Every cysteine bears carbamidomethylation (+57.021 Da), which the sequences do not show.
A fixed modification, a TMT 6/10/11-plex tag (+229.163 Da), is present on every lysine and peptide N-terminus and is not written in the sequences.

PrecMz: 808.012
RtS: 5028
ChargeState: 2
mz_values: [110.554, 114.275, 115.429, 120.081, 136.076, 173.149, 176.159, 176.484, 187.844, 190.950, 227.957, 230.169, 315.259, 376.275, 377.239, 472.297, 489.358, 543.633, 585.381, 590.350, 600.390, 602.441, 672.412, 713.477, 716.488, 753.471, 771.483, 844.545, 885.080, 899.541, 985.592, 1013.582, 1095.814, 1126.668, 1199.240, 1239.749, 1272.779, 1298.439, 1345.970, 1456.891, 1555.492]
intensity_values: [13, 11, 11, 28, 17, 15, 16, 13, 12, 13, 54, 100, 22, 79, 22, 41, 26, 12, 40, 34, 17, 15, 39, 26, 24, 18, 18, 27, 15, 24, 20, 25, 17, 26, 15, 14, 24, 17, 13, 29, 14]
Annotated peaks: y1 +K at 376.275, y2 +I at 489.358, y3 +L at 602.441, y4 +N at 716.488, y5 +Q at 844.545, y9 at 1272.779, b2 +LE at 472.297, b3 +I at 585.381, b4 +S at 672.412, b5 +V at 771.483, b6 +Q at 899.541, b7 +N at 1013.582, b8 +L at 1126.668, b9 +I at 1239.749, b5-18 at 753.471, a1 at 315.259, a7 at 985.592, intact tag at 230.169
Rank 1: LEISVQNLIK
Confidence: 0.99
Close rivals: nothing close
Modified residues: only the fixed ones | Theoretical neutral mass: 1614.0122 Da | Share of listed intensity explained: 57% | Bonds covered: 9 of 9 | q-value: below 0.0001 | Protein match: Poly [ADP-ribose] polymerase (Parp, P35875) | Measured neutral mass: 1614.009 Da | Stretches of unproven order: none

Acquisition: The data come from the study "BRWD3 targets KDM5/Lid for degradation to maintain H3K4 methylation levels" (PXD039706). Sample organism: Drosophila melanogaster. Conditions of this sample: material: embryos; time: 18-24 h after egg laying; extract: anti-HA immunoprecipitation; mixed conditions: BRWD3-HA IP and Oregon-R control IP, 3 replicates each. Proteolysis: trypsin. Acquired on Orbitrap Fusion with HCD.